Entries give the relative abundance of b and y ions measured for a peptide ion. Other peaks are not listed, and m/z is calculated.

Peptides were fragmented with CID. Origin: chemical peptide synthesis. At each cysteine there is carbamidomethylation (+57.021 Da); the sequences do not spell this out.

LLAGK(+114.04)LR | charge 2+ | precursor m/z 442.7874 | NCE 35
175.119 / 3 y1
227.175 / 32 b2
288.203 / 6 y2
298.213 / 6 b3
329.703 / 16 y5(2+)
355.234 / 2 b4
355.732 / 1 b6(2+)
386.245 / 9 y6(2+)
530.341 / 4 y3
587.362 / 19 y4
597.372 / 6 b5
658.399 / 100 y5
710.456 / 3 b6
771.484 / 3 y6

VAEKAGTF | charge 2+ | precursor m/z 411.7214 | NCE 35
166.086 / 10 y1
171.113 / 37 b2
214.629 / 3 b4(2+)
300.155 / 5 b3
324.155 / 1 y3
329.182 / 3 b7(2+)
362.187 / 4 y7(2+)
395.193 / 2 y4
428.250 / 2 b4
499.287 / 1 b5
523.287 / 13 y5
556.309 / 1 b6
652.330 / 100 y6
657.357 / 14 b7
723.367 / 23 y7

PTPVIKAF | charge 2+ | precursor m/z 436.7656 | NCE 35
166.086 / 4 y1
199.108 / 35 b2
237.123 / 5 y2
337.715 / 68 y6(2+)
354.226 / 3 b7(2+)
365.218 / 2 y3
388.239 / 7 y7(2+)
395.229 / 1 b4
478.302 / 3 y4
508.313 / 2 b5
577.371 / 2 y5
636.408 / 2 b6
674.424 / 100 y6
707.445 / 2 b7
775.471 / 1 y7

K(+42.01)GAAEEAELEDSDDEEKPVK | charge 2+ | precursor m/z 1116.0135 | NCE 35
343.234 / 23 y3
370.208 / 5 b4
471.329 / 25 y4
499.251 / 12 b5
581.267 / 1 y10(2+)
593.267 / 2 b11(2+)
600.372 / 13 y5
628.294 / 12 b6
636.783 / 1 b12(2+)
694.297 / 2 b13(2+)
699.331 / 14 b7
729.414 / 35 y6
802.370 / 3 y14(2+)
828.373 / 30 b8
844.441 / 47 y7
866.892 / 3 y15(2+)
931.413 / 8 y16(2+)
941.457 / 38 b9
944.900 / 1 b17(2+)
959.468 / 16 y8
966.931 / 29 y17(2+)
993.427 / 7 b18(2+)
1002.450 / 30 y18(2+)
1030.961 / 14 y19(2+)
1042.961 / 7 b19(2+)
1046.500 / 100 y9
1070.500 / 33 b10
1161.527 / 83 y10
1185.527 / 55 b11
1272.559 / 31 b12
1290.570 / 82 y11
1387.586 / 27 b13
1403.654 / 88 y12
1502.613 / 29 b14
1532.696 / 46 y13
1603.733 / 54 y14
1631.656 / 11 b15
1732.776 / 32 y15
1760.698 / 22 b16
1861.818 / 12 y16
1888.793 / 32 b17
1932.856 / 4 y17

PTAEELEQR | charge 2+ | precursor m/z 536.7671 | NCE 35
175.119 / 3 y1
199.108 / 16 b2
270.145 / 5 b3
303.178 / 34 y2
337.677 / 1 y5(2+)
399.187 / 24 b4
402.198 / 5 y6(2+)
432.220 / 24 y3
437.717 / 5 y7(2+)
488.241 / 8 y8(2+)
528.230 / 47 b5
545.304 / 26 y4
641.314 / 14 b6
674.347 / 41 y5
770.357 / 14 b7
803.389 / 36 y6
874.427 / 100 y7
898.415 / 4 b8
975.474 / 35 y8